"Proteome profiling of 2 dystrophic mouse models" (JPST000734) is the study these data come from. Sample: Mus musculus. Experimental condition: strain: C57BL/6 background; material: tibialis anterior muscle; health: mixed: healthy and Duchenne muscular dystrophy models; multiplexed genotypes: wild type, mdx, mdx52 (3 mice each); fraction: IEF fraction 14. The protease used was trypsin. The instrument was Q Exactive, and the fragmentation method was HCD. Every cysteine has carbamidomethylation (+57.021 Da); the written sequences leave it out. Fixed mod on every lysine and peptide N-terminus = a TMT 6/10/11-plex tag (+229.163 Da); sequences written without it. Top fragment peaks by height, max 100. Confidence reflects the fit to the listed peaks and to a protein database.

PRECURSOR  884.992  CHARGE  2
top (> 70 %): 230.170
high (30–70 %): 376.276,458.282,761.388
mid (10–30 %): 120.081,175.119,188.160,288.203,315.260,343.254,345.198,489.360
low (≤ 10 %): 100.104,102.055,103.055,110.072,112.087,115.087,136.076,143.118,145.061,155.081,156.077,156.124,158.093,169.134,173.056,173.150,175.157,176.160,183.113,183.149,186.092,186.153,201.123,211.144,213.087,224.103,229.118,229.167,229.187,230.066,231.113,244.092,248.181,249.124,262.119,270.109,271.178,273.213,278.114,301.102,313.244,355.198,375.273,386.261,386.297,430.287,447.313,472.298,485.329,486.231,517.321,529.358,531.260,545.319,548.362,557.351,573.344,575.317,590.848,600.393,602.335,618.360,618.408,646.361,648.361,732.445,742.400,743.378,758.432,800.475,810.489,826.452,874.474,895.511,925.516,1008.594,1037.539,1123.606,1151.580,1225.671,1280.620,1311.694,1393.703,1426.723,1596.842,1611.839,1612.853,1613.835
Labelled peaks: imm(E) at 102.055, imm(Y) at 136.076, internal DI-CO at 201.123, internal DI at 229.118, tag ion at 230.170, internal NE at 244.092, internal YN at 278.114, a1 at 315.260, b1 at 343.254, y1 at 376.276, a2 at 430.287, b2 at 458.282, y2 at 489.360, a3 at 517.321, b3 at 545.319, y3-H2O at 600.393, y3 at 618.408, b4 at 646.361, y4 at 732.445, b5-H2O at 743.378, b5 at 761.388, b6 at 874.474, y5 at 895.511, y6 at 1008.594, b7 at 1037.539, b8 at 1151.580, b9 at 1280.620, y9 at 1311.694, b10 at 1393.703, y10 at 1426.723
Proposed peptide: LDSTDIYNELK
Probability: 0.99
Modifications: only the fixed ones | Elemental formula: C73[13C]8H131N15[15N]2O26 | Monoisotopic mass: 1767.9660 Da | Share of listed intensity explained: 59% | Protein match: Tripeptidyl-peptidase 2 (Tpp2, Q64514) | Organism: Mus musculus | Neutral mass: 1767.969 Da | Residues the ladder does not order: none